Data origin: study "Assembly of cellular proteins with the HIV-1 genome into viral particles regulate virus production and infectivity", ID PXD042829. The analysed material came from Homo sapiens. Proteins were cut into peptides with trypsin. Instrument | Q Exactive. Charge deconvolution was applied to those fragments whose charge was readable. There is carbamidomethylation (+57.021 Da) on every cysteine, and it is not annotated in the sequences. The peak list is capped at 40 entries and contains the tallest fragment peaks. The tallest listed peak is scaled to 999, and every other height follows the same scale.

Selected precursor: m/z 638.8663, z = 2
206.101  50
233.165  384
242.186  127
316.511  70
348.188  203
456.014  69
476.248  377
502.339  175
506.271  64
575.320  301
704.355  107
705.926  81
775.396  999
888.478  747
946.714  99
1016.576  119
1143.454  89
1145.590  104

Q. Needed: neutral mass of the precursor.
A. Evaluating 2 × (m/z − 1.00728) gives 1275.718 Da.

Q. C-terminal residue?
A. The residue is lysine (K).

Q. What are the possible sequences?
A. FLKIAEVGAGGSK
P(correct): 0.99
Other possibilities: nothing close

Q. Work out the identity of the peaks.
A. a2 (233.165) | int. LK (242.186) | y4 (348.188) | y6 (476.248) | b4 (502.339) | y7 (575.320) | y8 (704.355) | y9 (775.396) | y10 (888.478) | y11 (1016.576)

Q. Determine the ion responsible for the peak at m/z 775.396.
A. Peak at m/z 775.396, assigned y9: the last 9 residues (AEVGAGGSK), charge 1+.

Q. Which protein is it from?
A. Transcriptional regulator protein Pur-beta (PURB, Q96QR8), residues 58 to 70.

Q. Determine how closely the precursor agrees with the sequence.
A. m/z calculated: 638.8666. Resulting error: -0.5 ppm.

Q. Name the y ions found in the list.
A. y4, y6, y7, y8, y9, y10 and y11.